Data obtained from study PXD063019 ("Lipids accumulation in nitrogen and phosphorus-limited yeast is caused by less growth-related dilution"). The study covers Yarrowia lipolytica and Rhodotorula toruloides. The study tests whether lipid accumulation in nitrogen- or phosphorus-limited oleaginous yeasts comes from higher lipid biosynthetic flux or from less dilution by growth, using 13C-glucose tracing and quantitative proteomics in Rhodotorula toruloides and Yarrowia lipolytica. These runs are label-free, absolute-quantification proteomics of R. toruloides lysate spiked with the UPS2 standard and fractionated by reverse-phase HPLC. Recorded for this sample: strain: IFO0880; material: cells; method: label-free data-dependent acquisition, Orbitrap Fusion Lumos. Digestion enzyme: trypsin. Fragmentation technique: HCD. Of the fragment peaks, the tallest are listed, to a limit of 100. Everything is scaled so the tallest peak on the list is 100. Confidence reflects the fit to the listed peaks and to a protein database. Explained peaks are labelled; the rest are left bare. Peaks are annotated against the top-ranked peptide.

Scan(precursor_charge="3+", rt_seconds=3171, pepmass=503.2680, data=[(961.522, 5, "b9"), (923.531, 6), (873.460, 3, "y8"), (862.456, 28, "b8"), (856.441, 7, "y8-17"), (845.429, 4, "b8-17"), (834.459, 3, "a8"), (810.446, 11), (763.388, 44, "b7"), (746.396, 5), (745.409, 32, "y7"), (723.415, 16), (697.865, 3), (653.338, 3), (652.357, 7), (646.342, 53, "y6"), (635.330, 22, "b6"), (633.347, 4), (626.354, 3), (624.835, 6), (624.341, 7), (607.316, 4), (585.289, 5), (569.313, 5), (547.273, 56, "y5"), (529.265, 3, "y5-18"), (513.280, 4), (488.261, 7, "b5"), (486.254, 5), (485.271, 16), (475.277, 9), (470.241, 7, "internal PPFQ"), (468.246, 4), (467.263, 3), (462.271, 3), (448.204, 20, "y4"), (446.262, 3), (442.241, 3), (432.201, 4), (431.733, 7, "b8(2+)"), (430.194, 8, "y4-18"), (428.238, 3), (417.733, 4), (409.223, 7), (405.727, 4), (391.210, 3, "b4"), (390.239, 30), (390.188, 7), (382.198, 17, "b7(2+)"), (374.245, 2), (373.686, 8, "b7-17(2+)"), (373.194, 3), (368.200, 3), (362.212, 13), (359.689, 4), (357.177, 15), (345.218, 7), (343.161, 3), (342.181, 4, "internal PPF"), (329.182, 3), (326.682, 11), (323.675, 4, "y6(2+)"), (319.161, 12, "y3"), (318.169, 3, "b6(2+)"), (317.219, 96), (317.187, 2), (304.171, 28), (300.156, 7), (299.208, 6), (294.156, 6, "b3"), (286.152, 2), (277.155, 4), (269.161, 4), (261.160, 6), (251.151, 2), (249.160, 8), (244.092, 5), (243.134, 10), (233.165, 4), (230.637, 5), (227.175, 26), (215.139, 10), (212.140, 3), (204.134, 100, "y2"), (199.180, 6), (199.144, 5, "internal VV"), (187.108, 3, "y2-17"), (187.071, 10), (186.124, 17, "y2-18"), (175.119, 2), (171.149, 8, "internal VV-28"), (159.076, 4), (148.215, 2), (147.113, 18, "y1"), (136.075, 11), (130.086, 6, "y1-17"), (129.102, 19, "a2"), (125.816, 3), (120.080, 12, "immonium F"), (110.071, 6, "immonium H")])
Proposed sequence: GVHPPFQVVVEDGK (confidence 99%)
Calculated monoisotopic mass: 1506.7831 Da
Bond coverage: 11 of 13
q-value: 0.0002
Source protein: BY PROTMAP: gi|472584499|gb|EMS22093.1| carbohydrate esterase family 9 protein [Rhodosporidium toruloides NP11] gi|647395160|emb|CDR36380.1| RHTO0S02e01354g1_1 [Rhodosporidium toruloides] (FGENESH: predicted gene_17.117, A0A0K3CQY1)
Order not fixed by the main ion series: G1-H3